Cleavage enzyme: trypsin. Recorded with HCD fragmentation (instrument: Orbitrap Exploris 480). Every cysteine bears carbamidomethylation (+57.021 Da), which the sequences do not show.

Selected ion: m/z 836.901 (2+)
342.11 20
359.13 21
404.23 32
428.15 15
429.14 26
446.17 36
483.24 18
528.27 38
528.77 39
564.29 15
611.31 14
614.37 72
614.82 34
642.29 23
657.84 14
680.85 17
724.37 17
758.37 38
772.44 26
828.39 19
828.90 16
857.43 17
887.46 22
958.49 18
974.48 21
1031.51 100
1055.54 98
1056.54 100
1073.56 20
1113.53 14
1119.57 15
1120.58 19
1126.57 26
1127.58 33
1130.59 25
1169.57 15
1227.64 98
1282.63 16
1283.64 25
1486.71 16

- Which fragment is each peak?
  359.13 = b3, 404.23 = y3, 428.15 = b4-H2O, 446.17 = b4, 614.37 = y5, 642.29 = b6, 657.84 = y13(2+), 772.44 = y7, 828.39 = p-NH3(2+), 887.46 = y8, 1031.51 = y10, 1130.59 = y11, 1227.64 = y12, 1486.71 = y15

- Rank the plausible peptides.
  1. WGDSPVGSDGTPLWAK | 99%
Likely interfering peptide: VALSGDLKDGYYVAPTVFQGHNR (3+), giving 611.31 = y5, 758.37 = y6, 857.43 = y7, 958.49 = y8, 1055.54 = y9, 1119.57 = b11, 1126.57 = y10, 1282.63 = b12